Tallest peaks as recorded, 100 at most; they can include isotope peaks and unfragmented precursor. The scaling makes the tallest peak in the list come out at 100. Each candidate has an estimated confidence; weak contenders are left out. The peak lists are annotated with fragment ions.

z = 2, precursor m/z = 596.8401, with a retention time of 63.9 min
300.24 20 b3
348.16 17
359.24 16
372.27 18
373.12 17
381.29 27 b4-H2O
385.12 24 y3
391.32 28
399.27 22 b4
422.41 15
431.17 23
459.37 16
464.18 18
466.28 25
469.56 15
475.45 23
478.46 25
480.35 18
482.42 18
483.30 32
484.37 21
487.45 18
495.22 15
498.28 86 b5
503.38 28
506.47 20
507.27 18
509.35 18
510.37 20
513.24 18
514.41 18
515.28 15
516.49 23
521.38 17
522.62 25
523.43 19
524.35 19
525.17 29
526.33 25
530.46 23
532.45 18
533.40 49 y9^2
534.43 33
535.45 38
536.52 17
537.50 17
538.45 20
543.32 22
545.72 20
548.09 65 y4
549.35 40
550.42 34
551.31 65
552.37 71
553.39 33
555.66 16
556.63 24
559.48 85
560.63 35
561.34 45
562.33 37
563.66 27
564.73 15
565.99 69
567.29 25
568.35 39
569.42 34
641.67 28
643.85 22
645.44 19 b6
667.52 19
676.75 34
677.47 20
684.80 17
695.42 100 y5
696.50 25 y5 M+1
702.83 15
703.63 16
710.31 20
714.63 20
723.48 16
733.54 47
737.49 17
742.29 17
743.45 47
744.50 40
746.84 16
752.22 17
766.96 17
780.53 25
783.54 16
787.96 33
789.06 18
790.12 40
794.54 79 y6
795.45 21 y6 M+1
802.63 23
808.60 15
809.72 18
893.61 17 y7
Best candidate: [Delta:H(2)C(2)]-TATVVFYPLR (prob. 0.85); anything else (prob. 0.15)
Mods: an acetaldehyde adduct on the N-terminus
Calculated monoisotopic mass: 1191.6652 Da
Mass error: +0.4 ppm
Bond coverage: 6 of 9
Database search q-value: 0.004
Order taken from the database: A2-T3, P8-R10

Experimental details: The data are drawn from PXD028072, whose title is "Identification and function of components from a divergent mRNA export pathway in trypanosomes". Sample from Trypanosoma cruzi Dm28c. Sample conditions: strain: Dm28c; genotype: wild type. Proteins were subjected to digestion with trypsin. The peptides were measured on LTQ Orbitrap XL ETD. Fragment masses are of low resolution, good to about 0.5 m/z.